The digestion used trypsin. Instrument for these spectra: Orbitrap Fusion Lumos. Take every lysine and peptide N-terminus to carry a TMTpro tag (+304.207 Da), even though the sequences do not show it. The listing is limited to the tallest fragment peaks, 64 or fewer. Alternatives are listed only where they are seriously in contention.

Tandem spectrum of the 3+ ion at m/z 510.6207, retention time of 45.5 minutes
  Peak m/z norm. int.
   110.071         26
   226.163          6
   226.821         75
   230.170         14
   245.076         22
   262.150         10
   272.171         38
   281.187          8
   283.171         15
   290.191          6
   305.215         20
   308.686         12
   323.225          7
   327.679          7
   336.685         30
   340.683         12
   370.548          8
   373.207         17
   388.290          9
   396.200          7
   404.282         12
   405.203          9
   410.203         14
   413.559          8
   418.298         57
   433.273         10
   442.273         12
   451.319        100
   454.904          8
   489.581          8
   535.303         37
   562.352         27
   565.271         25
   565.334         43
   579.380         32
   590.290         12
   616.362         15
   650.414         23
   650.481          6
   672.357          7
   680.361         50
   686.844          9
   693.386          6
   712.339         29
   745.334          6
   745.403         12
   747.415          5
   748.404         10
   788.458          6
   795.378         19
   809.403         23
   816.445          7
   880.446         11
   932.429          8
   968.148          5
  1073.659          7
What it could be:
1) LM[Oxidation]DEAAQK (confident)
Modifications: oxidation on M2
Calculated monoisotopic mass: 1528.8416 Da
Error: -0.9 ppm
Backbone bonds with an ion: 7 of 7
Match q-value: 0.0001
Precursor neutral mass: 1528.840 Da
Residues the ladder does not order: none
What each peak is:
y1 +K	451.319
y1^2	226.163
y2 +Q	579.380
y2^2	290.191
y3 +A	650.414
b1 +L	418.298
b2 +M[Oxidation]	565.334
b3 +D	680.361
b4 +E	809.403
b5 +A	880.446
y2-17	562.352
b3-64	616.362
b4-64	745.403
b5-64	816.445
intact tag	305.215